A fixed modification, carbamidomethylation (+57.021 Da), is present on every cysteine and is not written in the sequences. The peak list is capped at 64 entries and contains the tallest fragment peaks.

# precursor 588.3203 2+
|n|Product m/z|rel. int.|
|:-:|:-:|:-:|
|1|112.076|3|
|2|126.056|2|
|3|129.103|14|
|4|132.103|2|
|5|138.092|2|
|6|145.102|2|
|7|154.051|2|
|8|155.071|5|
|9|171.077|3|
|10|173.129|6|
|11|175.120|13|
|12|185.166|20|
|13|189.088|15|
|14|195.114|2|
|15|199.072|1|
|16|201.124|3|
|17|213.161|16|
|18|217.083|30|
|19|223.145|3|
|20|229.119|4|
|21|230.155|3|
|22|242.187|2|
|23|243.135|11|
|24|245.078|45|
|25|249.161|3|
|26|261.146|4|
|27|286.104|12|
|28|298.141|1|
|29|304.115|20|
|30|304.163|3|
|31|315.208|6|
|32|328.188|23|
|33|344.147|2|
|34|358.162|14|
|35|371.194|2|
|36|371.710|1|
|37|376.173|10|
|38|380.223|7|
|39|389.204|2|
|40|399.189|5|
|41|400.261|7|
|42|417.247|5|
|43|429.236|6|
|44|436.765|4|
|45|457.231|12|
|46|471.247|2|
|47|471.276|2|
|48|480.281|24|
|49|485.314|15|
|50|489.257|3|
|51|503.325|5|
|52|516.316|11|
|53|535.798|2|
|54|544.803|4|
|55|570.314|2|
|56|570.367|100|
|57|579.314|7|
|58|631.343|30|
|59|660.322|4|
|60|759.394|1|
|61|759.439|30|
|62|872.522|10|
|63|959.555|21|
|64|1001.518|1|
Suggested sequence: SESLKDVLER
Match probability: 99%
Modifications: none | Explained intensity: 57% | Bond coverage: 9 of 9 | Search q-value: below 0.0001 | Observed mass: 1174.626 Da
What each peak is: 175.120 -> y1, 304.163 -> y2, 417.247 -> y3, 516.316 -> y4, 631.343 -> y5, 759.439 -> y6, 380.223 -> y6(2+), 872.522 -> y7, 436.765 -> y7(2+), 959.555 -> y8, 480.281 -> y8(2+), 544.803 -> y9(2+), 217.083 -> b2, 304.115 -> b3, 660.322 -> b6, 759.394 -> b7, 1001.518 -> b9, 371.710 -> y6-NH3(2+), 471.276 -> y8-H2O(2+), 535.798 -> y9-H2O(2+), 199.072 -> b2-H2O, 286.104 -> b3-H2O, 399.189 -> b4-H2O, 371.194 -> b7-H2O(2+), 189.088 -> a2, 579.314 -> precursor-H2O(2+), 173.129 -> int(SL-CO), 185.166 -> int(VL-CO), 201.124 -> int(SL), 213.161 -> int(VL), 242.187 -> int(LK), 243.135 -> int(LE), 328.188 -> int(DVL), 457.231 -> int(DVLE)

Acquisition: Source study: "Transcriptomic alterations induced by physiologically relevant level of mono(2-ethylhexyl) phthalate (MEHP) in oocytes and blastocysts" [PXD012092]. The sample derives from Bos taurus. Sample details: material: in vitro matured oocytes (pool of 200). Protease: trypsin. The mass spectrometer was Q Exactive.